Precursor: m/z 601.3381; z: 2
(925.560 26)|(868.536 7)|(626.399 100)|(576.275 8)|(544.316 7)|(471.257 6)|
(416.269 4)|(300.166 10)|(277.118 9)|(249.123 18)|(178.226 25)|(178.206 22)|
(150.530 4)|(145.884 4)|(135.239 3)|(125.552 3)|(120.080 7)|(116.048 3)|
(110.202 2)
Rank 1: FEGK(+114.04)PLLQR [99%]
Modifications: a diglycine remnant of ubiquitin on K4
Molecular formula: C54H88N16O15
Monoisotopic mass: 1200.6615 Da
Error: +0.1 ppm
Share of listed intensity explained: 69%
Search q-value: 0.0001
Protein: BolA-like protein 2 (BOLA2, Q9H3K6)
Precursor neutral mass: 1200.662 Da
Residues the ladder does not order: F1-E2, P5-R9
Fragment annotation:
m/z 626.399: y5
m/z 925.560: y7
m/z 249.123: a2
m/z 300.166: internal-GK(+114.04)
m/z 277.118: b2
m/z 576.275: b4
m/z 120.080: immonium F
m/z 868.536: y6

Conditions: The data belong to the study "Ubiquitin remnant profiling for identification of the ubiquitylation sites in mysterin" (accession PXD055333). Sample: Homo sapiens. The sample was digested using trypsin. Fragmentation by HCD; spectra measured on Orbitrap Fusion Lumos.